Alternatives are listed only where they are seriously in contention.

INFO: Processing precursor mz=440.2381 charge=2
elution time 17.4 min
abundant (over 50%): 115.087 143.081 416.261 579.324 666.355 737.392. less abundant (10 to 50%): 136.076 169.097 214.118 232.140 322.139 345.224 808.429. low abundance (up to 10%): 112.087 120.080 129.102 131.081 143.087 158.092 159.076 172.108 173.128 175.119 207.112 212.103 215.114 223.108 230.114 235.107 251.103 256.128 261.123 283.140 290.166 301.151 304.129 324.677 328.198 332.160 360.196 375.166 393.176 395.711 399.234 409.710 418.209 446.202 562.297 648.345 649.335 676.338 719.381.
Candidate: AAASYALGR (prob. 0.99)
Precursor mass error: +0.7 ppm
Matched intensity: 93%
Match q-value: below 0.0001
Organism: Homo sapiens
Matched peaks:
  175.12 y1
  232.14 y2
  345.22 y3
  416.26 y4
  579.32 y5
  290.17 y5^2
  666.36 y6
  737.39 y7
  808.43 y8
  143.08 b2
  214.12 b3
  301.15 b4
  158.09 y1-NH3
  215.11 y2-NH3
  328.20 y3-NH3
  399.23 y4-NH3
  562.30 y5-NH3
  649.34 y6-NH3
  324.68 y6-H2O^2
  719.38 y7-H2O
  360.20 y7-H2O^2
  395.71 y8-H2O^2
  283.14 b4-H2O
  446.20 b5-H2O
  115.09 a2
  131.08 internal AS-CO
  159.08 internal AS
  207.11 internal YA-CO
  212.10 internal AAS-H2O
  223.11 internal SY-CO
  230.11 internal AAS
  235.11 internal YA
  251.10 internal SY
  304.13 internal ASY-H2O
  322.14 internal ASY
  393.18 internal AASY
  112.09 imm R-NH3
  136.08 imm Y

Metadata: The analysed material came from Homo sapiens. Conditions of this sample: material: right atrium biopsy; clinical group: mitral valve regurgitation; fraction: 6. Peptides were produced with trypsin as the protease. Recorded with HCD fragmentation (instrument: Q Exactive).